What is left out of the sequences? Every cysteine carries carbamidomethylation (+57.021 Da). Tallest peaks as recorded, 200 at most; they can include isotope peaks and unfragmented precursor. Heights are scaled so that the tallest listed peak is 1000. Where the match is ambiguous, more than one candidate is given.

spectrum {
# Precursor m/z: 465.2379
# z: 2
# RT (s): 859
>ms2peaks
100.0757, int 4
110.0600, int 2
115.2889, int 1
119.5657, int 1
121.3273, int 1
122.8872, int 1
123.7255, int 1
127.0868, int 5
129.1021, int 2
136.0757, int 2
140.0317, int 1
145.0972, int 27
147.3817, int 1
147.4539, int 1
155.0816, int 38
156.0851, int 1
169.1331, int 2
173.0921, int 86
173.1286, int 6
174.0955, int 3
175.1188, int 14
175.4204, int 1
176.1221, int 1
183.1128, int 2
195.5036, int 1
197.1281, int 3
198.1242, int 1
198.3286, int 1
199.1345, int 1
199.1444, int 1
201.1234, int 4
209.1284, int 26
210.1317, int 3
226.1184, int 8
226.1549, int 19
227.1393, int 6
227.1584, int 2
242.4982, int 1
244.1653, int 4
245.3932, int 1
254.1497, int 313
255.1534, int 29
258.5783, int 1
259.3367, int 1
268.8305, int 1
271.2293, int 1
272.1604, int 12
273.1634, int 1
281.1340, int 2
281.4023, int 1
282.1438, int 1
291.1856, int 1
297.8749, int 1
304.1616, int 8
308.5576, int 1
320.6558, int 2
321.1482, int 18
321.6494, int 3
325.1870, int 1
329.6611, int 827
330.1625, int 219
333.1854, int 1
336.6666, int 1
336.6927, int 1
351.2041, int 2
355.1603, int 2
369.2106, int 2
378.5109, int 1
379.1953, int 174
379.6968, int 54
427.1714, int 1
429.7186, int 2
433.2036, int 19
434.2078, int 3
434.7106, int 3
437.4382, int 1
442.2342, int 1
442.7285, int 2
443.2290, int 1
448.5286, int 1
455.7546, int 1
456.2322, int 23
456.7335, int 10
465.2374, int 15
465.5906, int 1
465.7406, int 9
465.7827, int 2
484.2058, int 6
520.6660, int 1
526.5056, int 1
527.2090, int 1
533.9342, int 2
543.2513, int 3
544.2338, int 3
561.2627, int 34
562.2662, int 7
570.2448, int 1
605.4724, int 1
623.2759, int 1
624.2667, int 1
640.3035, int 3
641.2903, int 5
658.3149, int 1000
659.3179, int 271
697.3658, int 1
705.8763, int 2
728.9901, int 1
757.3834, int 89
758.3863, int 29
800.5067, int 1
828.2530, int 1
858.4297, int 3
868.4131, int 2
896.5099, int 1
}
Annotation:
  658.3149 y5
  329.6611 y5^2+
  254.1497 b3-H2O
  659.3179 y5 isotope
  330.1625 y5^2+ isotope
  379.1953 y6^2+
  757.3834 y6
  173.0921 b2
  379.6968 y6^2+ isotope
  155.0816 b2-H2O
  561.2627 y4
  255.1534 b3-H2O isotope
  758.3863 y6 isotope
  145.0972 a2
  456.2322 precursor-H2O^2+
  433.2036 y3
  321.1482 y5-NH3^2+
  465.2374 precursor^2+
  175.1188 y1
  272.1604 b3
  456.7335 precursor-H2O^2+ isotope
  465.7406 precursor^2+ isotope
  304.1616 y2
  226.1184 PQ internal
  562.2662 y4 isotope
  173.1286 TV-CO internal
  484.2058 PQEE internal
  641.2903 y5-NH3
  201.1234 TV internal
  244.1653 a3
  321.6494 y5-NH3^2+ isotope
  544.2338 y4-NH3
  197.1281 VP internal
  543.2513 y4-H2O
  174.0955 b2 isotope
  858.4297 y7
  640.3035 y5-H2O
  434.2078 y3 isotope
  281.1340 y4^2+
  169.1331 VP-CO internal
  369.2106 b4
  320.6558 y5-H2O^2+
  355.1603 PQE internal
  429.7186 y7^2+
  183.1128 TV-H2O internal
  351.2041 b4-H2O
  156.0851 b2-H2O isotope
  273.1634 b3 isotope
  198.1242 PQ-CO internal
  325.1870 VPQ internal
  176.1221 y1 isotope
Peptide matches:
* ATVPQEER (99%)
Mods: none | Monoisotopic mass: 928.4614 Da | Precursor mass error: -0.2 ppm | Intensity explained: 96% | Bond coverage: 7 of 7 | Observed mass: 928.461 Da | Order not shown by the fragments: none

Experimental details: Recorded for this sample: run type: standard. Fragmentation type: HCD. The peptides are synthetic standards.